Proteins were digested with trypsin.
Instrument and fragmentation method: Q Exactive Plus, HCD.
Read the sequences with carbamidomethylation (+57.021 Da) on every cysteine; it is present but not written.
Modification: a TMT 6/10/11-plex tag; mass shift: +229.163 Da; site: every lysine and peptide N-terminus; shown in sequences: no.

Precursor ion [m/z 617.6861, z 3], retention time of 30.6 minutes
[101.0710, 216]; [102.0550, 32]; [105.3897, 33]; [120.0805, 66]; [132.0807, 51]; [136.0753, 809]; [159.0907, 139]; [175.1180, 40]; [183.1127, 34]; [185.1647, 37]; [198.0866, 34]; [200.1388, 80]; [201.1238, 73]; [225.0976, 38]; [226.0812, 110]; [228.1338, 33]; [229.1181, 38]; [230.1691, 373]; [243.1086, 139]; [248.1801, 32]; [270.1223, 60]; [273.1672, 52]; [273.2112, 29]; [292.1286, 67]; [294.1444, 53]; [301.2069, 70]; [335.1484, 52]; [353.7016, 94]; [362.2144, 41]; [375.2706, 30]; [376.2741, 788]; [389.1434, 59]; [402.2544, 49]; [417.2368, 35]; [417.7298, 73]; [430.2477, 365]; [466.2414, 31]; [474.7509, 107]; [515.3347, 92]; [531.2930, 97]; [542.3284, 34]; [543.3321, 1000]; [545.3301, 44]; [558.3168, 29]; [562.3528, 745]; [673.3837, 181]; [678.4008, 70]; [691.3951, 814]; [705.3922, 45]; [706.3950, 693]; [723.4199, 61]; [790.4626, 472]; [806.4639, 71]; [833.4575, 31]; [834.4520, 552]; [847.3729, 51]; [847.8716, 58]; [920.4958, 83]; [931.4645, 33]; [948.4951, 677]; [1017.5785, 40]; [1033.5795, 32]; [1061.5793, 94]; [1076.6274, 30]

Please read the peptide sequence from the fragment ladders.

Precursor neutral mass is 1850.036 Da (m/z 617.6861, charge state 3+).

With water plus a proton (19.018) as the starting point, the y ladder from the C-terminus reads:
y1 376.2741: +357.2563 = K(+229.16)
y2 562.3528: +186.0787 = W
y3 691.3951: +129.0423 = E
y4 790.4626: +99.0675 = V
Difference between MH+ and the last y ion: 1060.58 = a gap (residues unknown)

b series, N-terminal end first, starting from the mass of a proton (1.007):
b1 301.2069: +300.1996 = A with the terminal +229.16
b2 430.2477: +129.0408 = E
b3 543.3321: +113.0844 = L/I
b4 706.3950: +163.0629 = Y
b5 834.4520: +128.0570 = Q
b6 948.4951: +114.0431 = N
b7 1061.5793: +113.0842 = L/I

Peptide matched to the spectrum: AELYQNLVEWK, computed mass 1850.034 Da. These steps cannot tell L from I.

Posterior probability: 99%
Labelled peaks: y1 = 376.27, y2 = 562.35, y3 = 691.40, y4 = 790.46, b1 = 301.21, b2 = 430.25, b3 = 543.33, b4 = 706.40, b5 = 834.45, b6 = 948.50, b7 = 1061.58, y2-NH3 = 545.33, y2-NH3²⁺ = 273.17, y3-H2O = 673.38, b6-NH3 = 931.46, a1 = 273.21, a2 = 402.25, a3 = 515.33, a4 = 678.40, a6 = 920.50, a7 = 1033.58, internal NL-CO = 200.14, internal VE-CO = 201.12, internal NL = 228.13, internal VE = 229.12, internal QN = 243.11, internal YQ = 292.13, Q immonium = 101.07, E immonium = 102.06, Y immonium = 136.08, W immonium = 159.09, cleaved tag = 230.17